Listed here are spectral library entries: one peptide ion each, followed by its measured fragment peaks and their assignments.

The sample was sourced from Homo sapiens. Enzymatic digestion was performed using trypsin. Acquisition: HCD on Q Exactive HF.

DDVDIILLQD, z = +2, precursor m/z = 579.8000
120.08 30
131.07 11
131.12 9
134.04 31 y1
136.08 10
140.14 13
147.10 35
185.06 34
199.18 51 int II-CO
201.12 36 int DI-CO
203.07 24 a2
212.10 26
219.17 34
225.12 9
227.07 10
227.18 53 int II
229.12 35 int DI
230.13 11
231.06 58 b2
242.15 45 int LQ
244.09 100 y2-H2O
245.08 82 y2-NH3
258.12 14
262.10 59 y2
299.12 10
328.19 14 int VDI
330.13 32 b3
340.26 11 int IIL
342.20 47 int DII
344.14 10
445.16 94 b4
455.29 13 int DIIL
474.20 11
540.22 10
558.24 57 b5
571.33 8
671.32 29 b6
763.48 24
995.56 18
1002.33 9
Assignment confidence: 0.99

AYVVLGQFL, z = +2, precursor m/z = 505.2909
120.08 100 imm F
129.05 14
131.07 55
132.10 14 y1
133.06 58
136.08 74 imm Y
140.14 20
147.10 41
149.08 20
167.06 17
186.09 16 int GQ
207.11 53 a2
235.11 70 b2
279.17 18 y2
334.18 25 b3
418.99 75
433.24 15 b4
1002.11 15
Assignment confidence: 0.99

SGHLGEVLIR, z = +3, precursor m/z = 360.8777
120.08 55
129.10 25
130.09 17
136.08 19
143.12 13
147.11 21
156.11 15
157.10 6
158.09 20 y1-NH3
167.09 5 int GH-CO
173.13 25
175.12 100 y1
195.09 16 int GH
199.18 33
200.14 5
201.12 10
207.11 9
217.13 6
233.17 5
241.13 6
251.15 10 int HL
260.20 5
261.16 23
264.11 15 b3-H2O
271.18 20 y2-NH3
282.12 39 b3
288.20 86 y2
384.26 5 y3-NH3
395.20 12 b4
401.23 5
401.29 99 y3
401.35 5
451.27 13
452.23 16 b5
500.35 15 y4
502.27 5
521.31 10
553.27 11 a6
563.26 6 b6-H2O
581.27 28 b6
Assignment confidence: 0.99